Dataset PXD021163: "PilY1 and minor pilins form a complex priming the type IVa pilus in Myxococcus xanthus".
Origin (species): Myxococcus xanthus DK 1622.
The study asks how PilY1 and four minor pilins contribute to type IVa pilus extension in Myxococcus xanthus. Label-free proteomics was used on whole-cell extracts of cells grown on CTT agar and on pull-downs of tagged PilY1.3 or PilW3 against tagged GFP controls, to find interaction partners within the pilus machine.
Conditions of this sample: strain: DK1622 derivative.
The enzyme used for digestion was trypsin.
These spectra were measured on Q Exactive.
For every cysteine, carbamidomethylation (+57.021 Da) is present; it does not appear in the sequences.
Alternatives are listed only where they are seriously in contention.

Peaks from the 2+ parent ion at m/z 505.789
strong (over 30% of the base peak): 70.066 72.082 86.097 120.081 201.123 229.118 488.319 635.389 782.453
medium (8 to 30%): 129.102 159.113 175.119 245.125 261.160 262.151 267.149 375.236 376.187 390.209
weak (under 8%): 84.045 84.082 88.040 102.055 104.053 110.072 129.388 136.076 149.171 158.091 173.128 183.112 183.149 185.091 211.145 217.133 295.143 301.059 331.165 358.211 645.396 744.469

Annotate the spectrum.
175.12 y_1
262.15 y_2
375.24 y_3
488.32 y_4
635.39 y_5
782.45 y_6
229.12 b_2
376.19 b_3
158.09 y_1-NH3
245.13 y_2-NH3
358.21 y_3-NH3
88.04 a_1
201.12 a_2
261.16 internal LF
267.15 internal FF-CO
295.14 internal FF
86.10 L/I immonium
120.08 F immonium

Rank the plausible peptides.
1. DLFFLLSR: confident